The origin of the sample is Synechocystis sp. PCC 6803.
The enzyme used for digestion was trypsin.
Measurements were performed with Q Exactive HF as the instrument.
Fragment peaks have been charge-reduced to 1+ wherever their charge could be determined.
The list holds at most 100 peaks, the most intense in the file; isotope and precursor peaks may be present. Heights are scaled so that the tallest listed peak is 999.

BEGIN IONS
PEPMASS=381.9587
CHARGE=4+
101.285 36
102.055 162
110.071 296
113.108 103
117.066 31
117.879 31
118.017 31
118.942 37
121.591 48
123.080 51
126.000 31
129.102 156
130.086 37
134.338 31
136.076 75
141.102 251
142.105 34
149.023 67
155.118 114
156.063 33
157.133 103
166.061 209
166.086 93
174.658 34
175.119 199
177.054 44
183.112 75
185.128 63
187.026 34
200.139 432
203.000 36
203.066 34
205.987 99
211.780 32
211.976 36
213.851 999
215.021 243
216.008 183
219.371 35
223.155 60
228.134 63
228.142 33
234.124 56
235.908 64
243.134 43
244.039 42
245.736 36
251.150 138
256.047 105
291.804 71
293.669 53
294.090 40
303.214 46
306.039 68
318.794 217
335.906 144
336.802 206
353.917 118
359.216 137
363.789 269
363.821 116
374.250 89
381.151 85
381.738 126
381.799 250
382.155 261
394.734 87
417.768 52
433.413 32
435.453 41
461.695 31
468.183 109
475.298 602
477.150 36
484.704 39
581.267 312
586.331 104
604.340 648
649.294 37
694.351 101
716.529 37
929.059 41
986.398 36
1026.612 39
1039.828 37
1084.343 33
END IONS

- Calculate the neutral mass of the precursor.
  The neutral mass is 1523.806 Da, from (m/z − 1.00728) × 4.

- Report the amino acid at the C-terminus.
  That is arginine (R).

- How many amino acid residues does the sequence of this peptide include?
  The peptide is 14 residues long.

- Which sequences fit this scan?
  NIIHGSDAIETAKR
Reliability: 0.99
Lower-ranked matches: none

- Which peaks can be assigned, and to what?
  m/z 102.055: E immonium
m/z 110.071: H immonium
m/z 175.119: y1
m/z 200.139: a2
m/z 228.134: b2
m/z 293.669: y5-H2O++
m/z 303.214: y2
m/z 359.216: y6++
m/z 374.250: y3
m/z 394.734: y7++
m/z 475.298: y4
m/z 586.331: y5-H2O
m/z 604.340: y5

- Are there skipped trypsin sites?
  1 missed, following K13.

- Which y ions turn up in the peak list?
  y1, y2, y3, y4, y5, y6 and y7.

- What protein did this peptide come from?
  Nucleoside diphosphate kinase (ndk, P74494), residues 112 to 125.

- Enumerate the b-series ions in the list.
  b2.